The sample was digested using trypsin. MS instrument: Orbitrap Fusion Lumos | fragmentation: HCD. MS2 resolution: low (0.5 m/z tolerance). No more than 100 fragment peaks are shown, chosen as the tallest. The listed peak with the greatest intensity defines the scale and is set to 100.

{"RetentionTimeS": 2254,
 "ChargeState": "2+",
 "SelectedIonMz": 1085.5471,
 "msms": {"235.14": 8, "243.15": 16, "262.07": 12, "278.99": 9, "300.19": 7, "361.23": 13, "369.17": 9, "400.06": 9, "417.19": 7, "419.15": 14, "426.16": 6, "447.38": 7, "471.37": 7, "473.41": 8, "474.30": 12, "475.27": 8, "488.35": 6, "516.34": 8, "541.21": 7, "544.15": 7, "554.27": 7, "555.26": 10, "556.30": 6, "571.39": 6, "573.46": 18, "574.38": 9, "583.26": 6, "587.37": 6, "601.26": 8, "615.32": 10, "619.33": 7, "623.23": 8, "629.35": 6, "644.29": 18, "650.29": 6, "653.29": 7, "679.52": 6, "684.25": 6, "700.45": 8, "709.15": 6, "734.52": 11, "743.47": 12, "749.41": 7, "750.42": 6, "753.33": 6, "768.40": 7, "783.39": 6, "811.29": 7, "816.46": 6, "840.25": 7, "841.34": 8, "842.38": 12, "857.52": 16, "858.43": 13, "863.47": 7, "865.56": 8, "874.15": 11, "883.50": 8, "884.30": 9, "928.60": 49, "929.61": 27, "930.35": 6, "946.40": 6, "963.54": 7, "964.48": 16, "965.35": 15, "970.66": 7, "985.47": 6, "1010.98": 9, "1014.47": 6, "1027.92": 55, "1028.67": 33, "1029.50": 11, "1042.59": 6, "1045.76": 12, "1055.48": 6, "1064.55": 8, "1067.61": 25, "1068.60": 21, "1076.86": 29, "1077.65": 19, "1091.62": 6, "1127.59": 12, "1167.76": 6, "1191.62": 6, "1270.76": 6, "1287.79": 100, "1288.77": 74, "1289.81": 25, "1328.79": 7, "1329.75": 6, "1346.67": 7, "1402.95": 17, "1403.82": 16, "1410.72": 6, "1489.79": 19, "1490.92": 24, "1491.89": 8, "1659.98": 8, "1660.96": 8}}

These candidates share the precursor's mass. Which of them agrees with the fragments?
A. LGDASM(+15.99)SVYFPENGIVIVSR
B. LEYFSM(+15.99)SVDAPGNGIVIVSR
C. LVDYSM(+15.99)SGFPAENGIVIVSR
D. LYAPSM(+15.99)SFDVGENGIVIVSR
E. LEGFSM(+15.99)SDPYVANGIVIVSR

(E)

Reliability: near certain
Matched peaks: y12 = 1287.79, y12 isotope = 1288.77, y9 = 928.60, precursor-H2O 2+ = 1076.86, y9 isotope = 929.61, y14 = 1489.79, y5 = 573.46, y13 = 1402.95, y8 = 857.52, y13 isotope = 1403.82, b2 = 243.15, y18 2+ = 964.48, y3 = 361.23, y7 = 743.47, y4 = 474.30, y2 = 262.07, b5-H2O = 516.34, b8 = 883.50, b3 = 300.19, a6 = 653.29, b4 = 447.38, b7 = 768.40, y12-NH3 = 1270.76, b13-NH3 = 1410.72